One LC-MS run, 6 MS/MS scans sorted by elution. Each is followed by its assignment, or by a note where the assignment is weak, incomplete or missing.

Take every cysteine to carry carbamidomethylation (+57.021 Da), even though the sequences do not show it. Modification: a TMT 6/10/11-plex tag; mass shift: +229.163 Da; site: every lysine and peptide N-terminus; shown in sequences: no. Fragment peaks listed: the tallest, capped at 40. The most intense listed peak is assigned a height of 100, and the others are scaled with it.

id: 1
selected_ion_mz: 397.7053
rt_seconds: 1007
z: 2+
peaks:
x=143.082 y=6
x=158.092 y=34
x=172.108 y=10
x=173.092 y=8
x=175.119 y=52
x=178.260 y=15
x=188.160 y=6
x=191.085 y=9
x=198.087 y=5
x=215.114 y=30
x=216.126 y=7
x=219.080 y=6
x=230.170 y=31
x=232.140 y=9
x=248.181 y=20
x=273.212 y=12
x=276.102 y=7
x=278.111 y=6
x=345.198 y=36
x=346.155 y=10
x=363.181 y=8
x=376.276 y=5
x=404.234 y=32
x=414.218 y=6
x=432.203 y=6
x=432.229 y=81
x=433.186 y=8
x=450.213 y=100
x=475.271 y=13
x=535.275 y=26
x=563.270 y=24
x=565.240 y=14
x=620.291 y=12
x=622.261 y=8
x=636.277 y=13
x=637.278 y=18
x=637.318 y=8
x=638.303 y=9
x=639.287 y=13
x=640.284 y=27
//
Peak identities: no ion series assigned
Best match: no reliable match

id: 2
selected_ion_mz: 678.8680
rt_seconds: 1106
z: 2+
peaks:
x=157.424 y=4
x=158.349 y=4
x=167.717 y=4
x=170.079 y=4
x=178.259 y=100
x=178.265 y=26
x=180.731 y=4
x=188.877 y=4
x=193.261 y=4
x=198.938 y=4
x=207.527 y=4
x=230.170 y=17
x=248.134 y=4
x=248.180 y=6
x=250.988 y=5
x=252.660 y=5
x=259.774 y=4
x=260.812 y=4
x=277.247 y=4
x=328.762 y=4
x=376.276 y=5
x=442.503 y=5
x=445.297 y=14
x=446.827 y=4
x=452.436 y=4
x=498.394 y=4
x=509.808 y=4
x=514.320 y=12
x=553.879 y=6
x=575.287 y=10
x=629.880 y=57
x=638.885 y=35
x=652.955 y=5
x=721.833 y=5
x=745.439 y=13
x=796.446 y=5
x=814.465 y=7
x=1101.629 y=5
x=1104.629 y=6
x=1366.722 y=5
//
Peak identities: no ion series assigned
Best match: unassigned

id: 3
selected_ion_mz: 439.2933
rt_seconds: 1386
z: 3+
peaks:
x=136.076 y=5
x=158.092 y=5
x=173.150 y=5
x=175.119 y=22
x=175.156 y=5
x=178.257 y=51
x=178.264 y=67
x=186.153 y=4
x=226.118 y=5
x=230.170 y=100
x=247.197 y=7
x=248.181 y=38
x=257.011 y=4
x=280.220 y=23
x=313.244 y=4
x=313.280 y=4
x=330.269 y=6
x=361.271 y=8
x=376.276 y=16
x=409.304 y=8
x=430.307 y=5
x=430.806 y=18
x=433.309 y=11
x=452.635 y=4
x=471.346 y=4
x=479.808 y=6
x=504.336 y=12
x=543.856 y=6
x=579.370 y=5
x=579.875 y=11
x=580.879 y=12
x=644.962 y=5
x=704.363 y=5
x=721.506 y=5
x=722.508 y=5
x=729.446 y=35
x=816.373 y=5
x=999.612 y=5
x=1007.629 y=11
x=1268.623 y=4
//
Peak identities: no ion series assigned
Best match: unassigned

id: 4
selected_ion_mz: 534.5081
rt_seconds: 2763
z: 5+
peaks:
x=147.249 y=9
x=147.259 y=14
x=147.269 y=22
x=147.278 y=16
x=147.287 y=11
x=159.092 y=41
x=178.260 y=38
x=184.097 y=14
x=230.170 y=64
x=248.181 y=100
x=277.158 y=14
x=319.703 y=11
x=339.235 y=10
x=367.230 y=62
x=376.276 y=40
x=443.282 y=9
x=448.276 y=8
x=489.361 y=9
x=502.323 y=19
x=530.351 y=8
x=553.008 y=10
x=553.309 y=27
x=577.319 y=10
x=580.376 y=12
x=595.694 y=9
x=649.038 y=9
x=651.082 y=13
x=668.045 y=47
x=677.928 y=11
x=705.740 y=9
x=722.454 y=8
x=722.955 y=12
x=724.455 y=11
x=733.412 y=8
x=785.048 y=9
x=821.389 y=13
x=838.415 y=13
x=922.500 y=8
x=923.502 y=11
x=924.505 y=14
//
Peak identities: no ion series assigned
Best match: no peptide assigned

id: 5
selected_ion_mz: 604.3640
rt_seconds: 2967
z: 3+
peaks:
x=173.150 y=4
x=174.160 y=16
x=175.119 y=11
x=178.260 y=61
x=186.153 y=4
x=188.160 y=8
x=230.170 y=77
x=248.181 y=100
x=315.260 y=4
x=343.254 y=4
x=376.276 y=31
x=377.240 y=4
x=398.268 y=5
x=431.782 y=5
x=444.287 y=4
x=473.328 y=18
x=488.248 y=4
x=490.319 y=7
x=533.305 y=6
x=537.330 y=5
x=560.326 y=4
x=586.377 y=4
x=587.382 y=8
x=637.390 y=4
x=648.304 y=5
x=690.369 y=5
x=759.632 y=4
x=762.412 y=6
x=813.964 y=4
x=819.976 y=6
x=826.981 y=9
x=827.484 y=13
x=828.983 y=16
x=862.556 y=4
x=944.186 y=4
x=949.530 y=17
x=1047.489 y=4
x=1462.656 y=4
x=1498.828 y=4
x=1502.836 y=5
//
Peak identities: 230.170 whole tag | 376.276 y1 | 377.240 b1 | 431.782 b3^2 | 490.319 y2 | 537.330 b5^2 | 637.390 y3 | 862.556 b3 | 949.530 y6
Best match: FQKPNTFNK
Confidence: 0.90

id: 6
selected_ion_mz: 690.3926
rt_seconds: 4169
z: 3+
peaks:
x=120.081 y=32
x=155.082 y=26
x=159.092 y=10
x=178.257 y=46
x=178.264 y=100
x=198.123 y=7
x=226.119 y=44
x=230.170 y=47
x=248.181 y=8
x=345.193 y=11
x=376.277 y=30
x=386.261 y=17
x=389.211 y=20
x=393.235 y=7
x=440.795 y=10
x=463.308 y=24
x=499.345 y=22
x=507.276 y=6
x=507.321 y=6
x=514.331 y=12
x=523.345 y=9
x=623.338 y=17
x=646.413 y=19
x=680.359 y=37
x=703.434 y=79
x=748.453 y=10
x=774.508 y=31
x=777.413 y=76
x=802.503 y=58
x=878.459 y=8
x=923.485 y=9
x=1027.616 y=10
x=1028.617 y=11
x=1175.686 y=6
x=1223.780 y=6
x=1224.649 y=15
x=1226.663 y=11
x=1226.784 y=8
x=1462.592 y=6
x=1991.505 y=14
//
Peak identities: no ion series assigned
Best match: unknown

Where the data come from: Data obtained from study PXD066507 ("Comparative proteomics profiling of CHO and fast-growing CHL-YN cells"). Organism: Cricetulus griseus. Recorded for this sample: tmt channels: CHO-K1-IgG cells, CHL-YN-IgG cells, lung tissue (triplicates); fraction: 23. Digest: trypsin. MS/MS on Orbitrap Fusion Lumos, fragmentation by HCD.